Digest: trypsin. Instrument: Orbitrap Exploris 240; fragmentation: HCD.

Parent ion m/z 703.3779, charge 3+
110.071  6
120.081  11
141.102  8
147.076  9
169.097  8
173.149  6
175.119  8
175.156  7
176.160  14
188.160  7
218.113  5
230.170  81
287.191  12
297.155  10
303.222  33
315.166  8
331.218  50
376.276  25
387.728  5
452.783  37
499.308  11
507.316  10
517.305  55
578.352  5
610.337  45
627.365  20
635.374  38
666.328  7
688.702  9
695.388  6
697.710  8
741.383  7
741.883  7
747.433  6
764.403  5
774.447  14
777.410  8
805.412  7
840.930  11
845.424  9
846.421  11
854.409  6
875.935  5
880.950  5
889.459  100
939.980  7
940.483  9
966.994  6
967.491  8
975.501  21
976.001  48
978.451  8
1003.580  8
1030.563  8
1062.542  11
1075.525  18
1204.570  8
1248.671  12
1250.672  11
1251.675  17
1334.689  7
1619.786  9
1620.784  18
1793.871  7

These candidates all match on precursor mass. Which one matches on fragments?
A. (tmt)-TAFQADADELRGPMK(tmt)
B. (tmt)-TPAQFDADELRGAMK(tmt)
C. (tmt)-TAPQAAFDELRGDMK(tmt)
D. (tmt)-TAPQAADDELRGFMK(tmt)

Option B. Per candidate, the matched b and y ions number 4 for A, 17 for B, 8 for C and 8 for D.

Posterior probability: 99%
Peak labels:
120.081  imm(F)
141.102  internal-PA-CO
169.097  internal-PA
230.170  tag ion
297.155  internal-PAQ
303.222  a1+
331.218  b1+
376.276  y1+
387.728  y5-NH3++
452.783  y6++
499.308  b3+
507.316  y2+
517.305  y7++
578.352  y3+
610.337  y9++
627.365  b4+
635.374  y4+
741.383  y11++
741.883  y11++ isotope
805.412  y12++
840.930  y13++
880.950  y14-NH3++
889.459  b6+
1075.525  b8+
1204.570  b9+
1334.689  y10+